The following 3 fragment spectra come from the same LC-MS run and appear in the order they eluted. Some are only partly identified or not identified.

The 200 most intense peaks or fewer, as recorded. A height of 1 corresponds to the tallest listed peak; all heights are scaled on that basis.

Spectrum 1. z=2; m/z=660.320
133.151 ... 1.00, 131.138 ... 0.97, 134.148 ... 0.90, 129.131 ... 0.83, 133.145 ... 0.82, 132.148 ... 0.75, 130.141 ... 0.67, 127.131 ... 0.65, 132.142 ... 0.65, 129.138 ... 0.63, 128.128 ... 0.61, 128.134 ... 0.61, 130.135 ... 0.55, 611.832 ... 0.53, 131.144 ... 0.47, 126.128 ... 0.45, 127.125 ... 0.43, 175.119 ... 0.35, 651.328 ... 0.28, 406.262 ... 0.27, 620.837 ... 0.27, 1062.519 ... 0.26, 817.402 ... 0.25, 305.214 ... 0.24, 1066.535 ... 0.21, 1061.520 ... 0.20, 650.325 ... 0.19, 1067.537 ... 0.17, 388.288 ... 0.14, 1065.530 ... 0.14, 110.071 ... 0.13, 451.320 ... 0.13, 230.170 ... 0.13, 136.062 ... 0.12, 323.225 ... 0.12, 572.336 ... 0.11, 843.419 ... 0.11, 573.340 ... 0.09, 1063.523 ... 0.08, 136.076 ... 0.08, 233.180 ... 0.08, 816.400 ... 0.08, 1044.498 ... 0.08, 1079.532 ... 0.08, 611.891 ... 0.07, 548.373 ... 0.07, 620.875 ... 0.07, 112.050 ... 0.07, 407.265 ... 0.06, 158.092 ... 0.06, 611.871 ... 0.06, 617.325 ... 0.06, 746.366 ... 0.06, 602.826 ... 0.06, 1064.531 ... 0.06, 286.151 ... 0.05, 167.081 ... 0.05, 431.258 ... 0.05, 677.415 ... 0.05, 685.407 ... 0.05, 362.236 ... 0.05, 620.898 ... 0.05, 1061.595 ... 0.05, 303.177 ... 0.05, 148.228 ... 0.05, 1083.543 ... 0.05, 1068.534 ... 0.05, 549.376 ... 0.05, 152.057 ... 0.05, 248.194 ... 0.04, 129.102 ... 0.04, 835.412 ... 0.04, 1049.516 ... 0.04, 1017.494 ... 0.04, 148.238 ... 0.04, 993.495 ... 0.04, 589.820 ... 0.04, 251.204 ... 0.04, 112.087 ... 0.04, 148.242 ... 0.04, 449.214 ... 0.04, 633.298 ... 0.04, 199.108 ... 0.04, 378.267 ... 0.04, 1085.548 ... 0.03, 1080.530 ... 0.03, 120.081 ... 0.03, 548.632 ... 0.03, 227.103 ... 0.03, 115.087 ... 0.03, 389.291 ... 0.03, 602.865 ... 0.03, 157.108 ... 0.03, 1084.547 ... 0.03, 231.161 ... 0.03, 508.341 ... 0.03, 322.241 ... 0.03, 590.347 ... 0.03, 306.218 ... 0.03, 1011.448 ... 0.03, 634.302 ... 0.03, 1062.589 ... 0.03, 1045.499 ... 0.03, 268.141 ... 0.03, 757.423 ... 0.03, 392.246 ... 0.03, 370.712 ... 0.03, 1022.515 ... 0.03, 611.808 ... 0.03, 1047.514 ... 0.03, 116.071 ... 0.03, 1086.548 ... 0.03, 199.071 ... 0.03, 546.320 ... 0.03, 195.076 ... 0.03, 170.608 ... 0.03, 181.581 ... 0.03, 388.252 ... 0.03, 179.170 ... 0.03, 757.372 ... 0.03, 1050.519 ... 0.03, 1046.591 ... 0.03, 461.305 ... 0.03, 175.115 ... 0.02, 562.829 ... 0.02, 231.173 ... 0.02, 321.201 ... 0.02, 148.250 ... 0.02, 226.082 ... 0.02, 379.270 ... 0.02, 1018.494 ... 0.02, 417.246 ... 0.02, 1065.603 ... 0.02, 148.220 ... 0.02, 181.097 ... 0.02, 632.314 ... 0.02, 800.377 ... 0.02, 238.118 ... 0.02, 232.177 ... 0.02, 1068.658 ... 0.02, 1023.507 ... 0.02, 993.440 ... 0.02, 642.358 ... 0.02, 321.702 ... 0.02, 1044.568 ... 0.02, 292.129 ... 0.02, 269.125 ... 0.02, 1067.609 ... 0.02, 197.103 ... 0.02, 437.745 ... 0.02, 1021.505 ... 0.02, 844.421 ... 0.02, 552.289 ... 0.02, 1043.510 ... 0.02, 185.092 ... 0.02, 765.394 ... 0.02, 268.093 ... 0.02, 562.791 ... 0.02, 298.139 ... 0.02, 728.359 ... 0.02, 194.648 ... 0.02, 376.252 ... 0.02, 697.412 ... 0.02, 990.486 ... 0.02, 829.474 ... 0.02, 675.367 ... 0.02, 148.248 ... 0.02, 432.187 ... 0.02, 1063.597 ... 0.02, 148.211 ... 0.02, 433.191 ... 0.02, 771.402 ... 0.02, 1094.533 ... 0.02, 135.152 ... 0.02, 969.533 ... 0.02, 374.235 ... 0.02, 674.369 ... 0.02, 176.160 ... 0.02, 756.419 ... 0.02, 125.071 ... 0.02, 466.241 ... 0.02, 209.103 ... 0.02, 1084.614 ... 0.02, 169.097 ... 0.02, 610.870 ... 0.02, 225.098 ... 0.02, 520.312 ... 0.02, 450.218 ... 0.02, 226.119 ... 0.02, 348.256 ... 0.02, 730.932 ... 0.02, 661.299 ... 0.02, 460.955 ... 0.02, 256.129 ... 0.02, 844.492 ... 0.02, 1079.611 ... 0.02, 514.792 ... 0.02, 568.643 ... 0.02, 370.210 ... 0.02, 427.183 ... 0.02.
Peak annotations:
y1: 175.119
y2: 303.177
y3: 466.241
y5: 650.325
b1: 406.262
y1-H2O: 157.108
y1-NH3: 158.092
y2-NH3: 286.151
y3-NH3: 449.214
y5-H2O: 632.314
y5-NH3: 633.298
y7-H3PO4: 816.400
b3-H3PO4: 572.336
b5-H3PO4: 756.419
a1: 378.267
imm. R-NH3: 112.087
imm. Y: 136.076
intact tag: 305.214
tag reporter: 126.128
tag reporter: 127.125
tag reporter: 127.131
tag reporter: 128.128
tag reporter: 128.134
tag reporter: 129.131
tag reporter: 129.138
tag reporter: 130.135
tag reporter: 130.141
tag reporter: 131.138
tag reporter: 131.144
tag reporter: 132.142
tag reporter: 132.148
tag reporter: 133.145
tag reporter: 133.151
tag reporter: 134.148
tag reporter: 135.152
intact tag isotope: 306.218
b1 isotope: 407.265
y3-NH3 isotope: 450.218
b3-H3PO4 isotope: 573.340
Plausible peptides:
1. (+304.21)-TPS(+79.97)PSYQR - 99%
Modifications: a TMTpro tag on the N-terminus and phosphorylation on S3; Taxon: Homo sapiens

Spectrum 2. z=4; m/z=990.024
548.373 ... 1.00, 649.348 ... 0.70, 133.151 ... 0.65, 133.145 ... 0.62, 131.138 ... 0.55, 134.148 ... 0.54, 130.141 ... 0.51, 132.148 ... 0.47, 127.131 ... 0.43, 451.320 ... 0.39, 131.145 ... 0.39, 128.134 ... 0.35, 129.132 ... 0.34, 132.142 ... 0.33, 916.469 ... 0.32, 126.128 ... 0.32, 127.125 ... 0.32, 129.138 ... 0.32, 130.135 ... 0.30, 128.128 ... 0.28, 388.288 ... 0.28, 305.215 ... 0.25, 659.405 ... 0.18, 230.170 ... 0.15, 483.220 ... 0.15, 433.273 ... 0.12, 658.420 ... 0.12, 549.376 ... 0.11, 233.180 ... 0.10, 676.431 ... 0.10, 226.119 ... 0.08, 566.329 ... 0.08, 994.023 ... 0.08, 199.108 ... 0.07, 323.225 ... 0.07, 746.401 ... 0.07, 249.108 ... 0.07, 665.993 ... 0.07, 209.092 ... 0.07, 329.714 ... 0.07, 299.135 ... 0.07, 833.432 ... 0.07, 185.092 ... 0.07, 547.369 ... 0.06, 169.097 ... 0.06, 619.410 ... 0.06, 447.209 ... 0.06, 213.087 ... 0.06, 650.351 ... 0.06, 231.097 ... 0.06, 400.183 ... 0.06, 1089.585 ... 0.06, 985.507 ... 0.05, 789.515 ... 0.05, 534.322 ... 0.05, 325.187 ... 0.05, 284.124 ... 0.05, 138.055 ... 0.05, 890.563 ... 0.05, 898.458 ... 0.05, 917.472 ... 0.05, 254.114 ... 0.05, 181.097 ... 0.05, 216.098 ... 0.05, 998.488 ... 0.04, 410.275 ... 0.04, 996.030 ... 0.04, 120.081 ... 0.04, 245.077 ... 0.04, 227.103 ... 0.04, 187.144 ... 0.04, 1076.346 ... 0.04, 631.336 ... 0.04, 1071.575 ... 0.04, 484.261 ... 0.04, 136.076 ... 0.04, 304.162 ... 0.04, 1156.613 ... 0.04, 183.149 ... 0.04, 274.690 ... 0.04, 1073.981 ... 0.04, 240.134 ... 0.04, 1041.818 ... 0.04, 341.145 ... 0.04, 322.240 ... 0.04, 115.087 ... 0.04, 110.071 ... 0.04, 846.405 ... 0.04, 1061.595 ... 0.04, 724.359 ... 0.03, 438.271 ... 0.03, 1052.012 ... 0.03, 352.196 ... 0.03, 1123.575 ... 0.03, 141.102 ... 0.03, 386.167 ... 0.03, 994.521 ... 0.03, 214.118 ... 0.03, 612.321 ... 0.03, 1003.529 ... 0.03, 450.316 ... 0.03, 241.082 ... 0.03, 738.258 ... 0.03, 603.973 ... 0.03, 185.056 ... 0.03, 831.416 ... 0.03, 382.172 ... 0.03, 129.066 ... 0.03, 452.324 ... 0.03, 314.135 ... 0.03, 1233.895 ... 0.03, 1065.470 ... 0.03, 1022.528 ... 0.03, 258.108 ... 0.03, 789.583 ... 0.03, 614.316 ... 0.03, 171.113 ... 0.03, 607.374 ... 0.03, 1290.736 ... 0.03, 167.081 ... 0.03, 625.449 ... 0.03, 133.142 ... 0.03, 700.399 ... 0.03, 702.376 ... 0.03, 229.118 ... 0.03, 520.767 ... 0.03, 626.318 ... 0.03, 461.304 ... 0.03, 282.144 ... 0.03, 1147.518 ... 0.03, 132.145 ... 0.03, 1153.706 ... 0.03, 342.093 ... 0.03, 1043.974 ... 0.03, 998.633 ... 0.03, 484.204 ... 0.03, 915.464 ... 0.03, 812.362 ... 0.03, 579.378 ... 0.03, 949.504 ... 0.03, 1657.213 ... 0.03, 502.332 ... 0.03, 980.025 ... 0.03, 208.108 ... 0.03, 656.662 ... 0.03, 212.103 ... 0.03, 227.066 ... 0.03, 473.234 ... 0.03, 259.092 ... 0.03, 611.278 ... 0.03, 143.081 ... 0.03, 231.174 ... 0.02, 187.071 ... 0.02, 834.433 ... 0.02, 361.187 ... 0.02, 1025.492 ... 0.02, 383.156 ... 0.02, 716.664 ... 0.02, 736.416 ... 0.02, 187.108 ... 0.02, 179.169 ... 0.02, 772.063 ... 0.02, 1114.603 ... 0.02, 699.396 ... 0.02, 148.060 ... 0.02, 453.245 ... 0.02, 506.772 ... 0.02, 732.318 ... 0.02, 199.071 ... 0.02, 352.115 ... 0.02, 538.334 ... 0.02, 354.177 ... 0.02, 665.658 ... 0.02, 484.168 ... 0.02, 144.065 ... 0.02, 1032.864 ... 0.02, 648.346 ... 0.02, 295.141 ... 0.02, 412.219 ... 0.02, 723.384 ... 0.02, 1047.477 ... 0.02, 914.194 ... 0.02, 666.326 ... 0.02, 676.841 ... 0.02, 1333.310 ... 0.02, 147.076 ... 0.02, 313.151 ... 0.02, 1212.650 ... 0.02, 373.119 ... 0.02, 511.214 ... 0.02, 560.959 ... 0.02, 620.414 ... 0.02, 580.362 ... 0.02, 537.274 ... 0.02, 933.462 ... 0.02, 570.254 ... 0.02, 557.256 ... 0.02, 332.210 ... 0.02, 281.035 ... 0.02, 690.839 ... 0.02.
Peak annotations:
y1: 451.320
y2: 548.373
y2++: 274.690
y3: 676.431
y4: 789.515
y5: 890.563
b1: 433.273
b2: 534.322
b3: 649.348
b4: 746.401
b5: 833.432
b13++: 1052.012
y3-H2O: 658.420
y3-NH3: 659.405
y10-H2O++: 700.399
b3-H2O: 631.336
b6-H3PO4: 916.469
int. PS-H2O: 167.081
int. LG: 171.113
int. PS: 185.092
int. DP: 213.087
int. SQ: 216.098
int. PQ: 226.119
int. QE: 258.108
int. QPS-H2O: 295.141
int. QPS: 313.151
int. TDP: 314.135
int. PLGG: 325.187
int. PQQ: 354.177
int. QQE: 386.167
int. QPSS: 400.183
int. PLGGI: 438.271
int. PQQE: 483.220
int. PLGGIQ: 566.329
int. PQQES: 570.254
int. SSK(+304.21): 607.374
int. PSSQTI: 614.316
int. ESSK(+304.21): 736.416
intact tag: 305.215
tag reporter: 126.128
tag reporter: 127.125
tag reporter: 127.131
tag reporter: 128.128
tag reporter: 128.134
tag reporter: 129.132
tag reporter: 129.138
tag reporter: 130.135
tag reporter: 130.141
tag reporter: 131.138
tag reporter: 131.145
tag reporter: 132.142
tag reporter: 132.145
tag reporter: 132.148
tag reporter: 133.142
tag reporter: 133.145
tag reporter: 133.151
tag reporter: 134.148
y1 isotope: 452.324
y2 isotope: 549.376
b3 isotope: 650.351
b5 isotope: 834.433
b6-H3PO4 isotope: 917.472
Plausible peptides:
1. (+304.21)-QTDPST(+79.97)PQQESSK(+304.21)PLGGIQPSSQTIQPK(+304.21) - 70%
2. (+304.21)-QTDPSTPQQESSK(+304.21)PLGGIQPS(+79.97)SQTIQPK(+304.21) - 5%
3. (+304.21)-QTDPSTPQQESSK(+304.21)PLGGIQPSS(+79.97)QTIQPK(+304.21) - 5%

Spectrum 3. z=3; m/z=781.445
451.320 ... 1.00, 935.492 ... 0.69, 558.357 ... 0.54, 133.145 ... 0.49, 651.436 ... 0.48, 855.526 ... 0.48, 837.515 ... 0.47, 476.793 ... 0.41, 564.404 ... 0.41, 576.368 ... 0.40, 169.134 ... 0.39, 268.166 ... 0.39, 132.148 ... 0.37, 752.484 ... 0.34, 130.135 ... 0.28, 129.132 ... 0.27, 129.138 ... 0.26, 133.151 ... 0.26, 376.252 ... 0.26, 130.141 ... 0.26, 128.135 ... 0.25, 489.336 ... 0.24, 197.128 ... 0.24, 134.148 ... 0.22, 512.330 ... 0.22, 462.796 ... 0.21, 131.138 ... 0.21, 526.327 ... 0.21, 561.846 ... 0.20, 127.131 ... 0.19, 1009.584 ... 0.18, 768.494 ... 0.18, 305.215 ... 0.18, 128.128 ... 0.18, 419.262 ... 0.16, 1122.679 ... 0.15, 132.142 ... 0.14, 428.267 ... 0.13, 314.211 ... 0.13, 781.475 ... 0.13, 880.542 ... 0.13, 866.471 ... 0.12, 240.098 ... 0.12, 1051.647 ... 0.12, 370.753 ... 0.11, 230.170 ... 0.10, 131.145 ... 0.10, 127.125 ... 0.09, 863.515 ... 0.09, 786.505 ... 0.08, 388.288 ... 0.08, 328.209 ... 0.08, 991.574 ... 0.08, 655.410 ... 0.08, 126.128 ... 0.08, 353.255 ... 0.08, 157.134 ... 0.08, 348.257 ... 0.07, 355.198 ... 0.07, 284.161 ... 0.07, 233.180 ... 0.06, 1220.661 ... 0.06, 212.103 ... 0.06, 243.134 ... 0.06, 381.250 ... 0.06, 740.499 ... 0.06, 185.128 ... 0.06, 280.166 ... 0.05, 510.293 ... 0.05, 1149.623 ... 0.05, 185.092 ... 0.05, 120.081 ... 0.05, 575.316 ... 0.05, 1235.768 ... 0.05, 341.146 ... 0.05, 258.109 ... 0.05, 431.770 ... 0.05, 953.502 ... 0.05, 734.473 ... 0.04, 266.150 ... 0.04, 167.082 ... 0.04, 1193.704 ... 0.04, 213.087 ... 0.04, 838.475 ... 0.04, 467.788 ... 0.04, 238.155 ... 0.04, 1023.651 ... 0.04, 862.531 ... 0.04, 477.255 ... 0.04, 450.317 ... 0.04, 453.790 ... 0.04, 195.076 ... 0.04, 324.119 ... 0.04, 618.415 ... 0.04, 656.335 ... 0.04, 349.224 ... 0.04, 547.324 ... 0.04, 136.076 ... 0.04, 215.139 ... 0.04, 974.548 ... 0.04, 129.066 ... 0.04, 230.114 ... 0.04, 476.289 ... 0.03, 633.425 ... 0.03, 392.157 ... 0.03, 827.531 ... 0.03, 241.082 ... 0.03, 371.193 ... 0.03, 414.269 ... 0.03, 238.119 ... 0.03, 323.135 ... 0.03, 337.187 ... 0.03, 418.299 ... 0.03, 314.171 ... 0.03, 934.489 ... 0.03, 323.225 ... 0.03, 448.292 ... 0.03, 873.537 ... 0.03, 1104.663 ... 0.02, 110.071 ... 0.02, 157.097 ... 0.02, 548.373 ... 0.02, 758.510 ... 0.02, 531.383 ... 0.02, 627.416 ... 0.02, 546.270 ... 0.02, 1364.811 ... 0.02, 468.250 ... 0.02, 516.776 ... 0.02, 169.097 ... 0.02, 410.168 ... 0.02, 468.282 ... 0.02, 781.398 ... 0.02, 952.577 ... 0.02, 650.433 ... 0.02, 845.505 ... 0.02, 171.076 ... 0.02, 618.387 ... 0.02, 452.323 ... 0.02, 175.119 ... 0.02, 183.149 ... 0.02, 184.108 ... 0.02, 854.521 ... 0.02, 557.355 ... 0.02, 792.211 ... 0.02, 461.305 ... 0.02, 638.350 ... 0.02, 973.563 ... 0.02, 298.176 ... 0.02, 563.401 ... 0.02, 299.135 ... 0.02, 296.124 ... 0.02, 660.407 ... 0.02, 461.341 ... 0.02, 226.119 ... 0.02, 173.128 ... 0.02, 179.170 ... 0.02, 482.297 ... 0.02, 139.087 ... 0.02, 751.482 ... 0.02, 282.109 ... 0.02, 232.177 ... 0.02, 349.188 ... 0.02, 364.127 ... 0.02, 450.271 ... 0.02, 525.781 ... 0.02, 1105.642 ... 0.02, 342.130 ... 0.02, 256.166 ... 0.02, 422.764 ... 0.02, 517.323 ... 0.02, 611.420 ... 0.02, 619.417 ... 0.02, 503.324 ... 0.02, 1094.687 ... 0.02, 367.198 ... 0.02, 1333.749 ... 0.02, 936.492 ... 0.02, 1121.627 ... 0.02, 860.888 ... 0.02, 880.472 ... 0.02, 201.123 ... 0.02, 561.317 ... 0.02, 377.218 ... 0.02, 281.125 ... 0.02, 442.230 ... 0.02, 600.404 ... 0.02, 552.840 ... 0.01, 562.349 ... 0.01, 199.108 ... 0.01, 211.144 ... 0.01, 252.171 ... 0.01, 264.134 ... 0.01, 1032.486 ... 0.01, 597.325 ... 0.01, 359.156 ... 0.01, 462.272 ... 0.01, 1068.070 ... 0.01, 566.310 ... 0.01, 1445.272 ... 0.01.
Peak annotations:
y1: 451.320
y2: 564.404
y3: 651.436
y4: 752.484
y5: 880.542
y6: 1009.584
y7: 1122.679
y8: 1193.704
b1: 376.252
b2: 489.336
b3: 656.335
b5: 866.471
b6: 953.502
b8: 1149.623
b9: 1220.661
b10: 1333.749
y3-H2O: 633.425
y4-H2O: 734.473
y5-H2O: 862.531
y5-NH3: 863.515
y5-H2O++: 431.770
y6-H2O: 991.574
y7-H2O: 1104.663
y7-NH3: 1105.642
b3-H3PO4: 558.357
b4-H3PO4: 655.410
b5-H3PO4: 768.494
b6-H3PO4: 855.526
b6-H2O: 935.492
b7-H3PO4: 952.577
b8-H3PO4: 1051.647
b10-H3PO4: 1235.768
b11-H3PO4: 1364.811
a1: 348.257
a2: 461.341
a5: 838.475
a8: 1121.627
int. SP-CO: 157.097
int. AI-CO: 157.134
int. SP-H2O: 167.082
int. PV-CO: 169.134
int. LS-CO: 173.128
int. PL-CO: 183.149
int. SP: 185.092
int. AI: 185.128
int. PV: 197.128
int. LS: 201.123
int. PL: 211.144
int. QT-H2O: 212.103
int. IE-CO: 215.139
int. QT: 230.114
int. EQ-H2O: 240.098
int. IE: 243.134
int. EQ: 258.109
int. SPV-H2O: 266.150
int. PVA: 268.166
int. PLS-H2O: 280.166
int. SPV: 284.161
int. PLS: 298.176
int. AIE: 314.171
int. EQT-H2O: 341.146
int. SPVA: 355.198
int. EQT: 359.156
int. IEQ: 371.193
int. PVAI: 381.250
int. AIEQ: 442.230
int. PVAIE: 510.293
int. PVAIEQ: 638.350
intact tag: 305.215
tag reporter: 126.128
tag reporter: 127.125
tag reporter: 127.131
tag reporter: 128.128
tag reporter: 128.135
tag reporter: 129.132
tag reporter: 129.138
tag reporter: 130.135
tag reporter: 130.141
tag reporter: 131.138
tag reporter: 131.145
tag reporter: 132.142
tag reporter: 132.148
tag reporter: 133.145
tag reporter: 133.151
tag reporter: 134.148
y1 isotope: 452.323
b6-H2O isotope: 936.492
Plausible peptides:
1. (+304.21)-ALS(+79.97)PLSPVAIEQTSLK(+304.21) - 99%
Modifications: a TMTpro tag on the N-terminus, phosphorylation on S3 and a TMTpro tag on K16; Taxon: Homo sapiens

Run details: The sample analysed here came from Homo sapiens. Sample conditions: material: cortical organoids. Enzyme used for proteolysis: trypsin. Instrument = Orbitrap Fusion Lumos; fragmentation = HCD.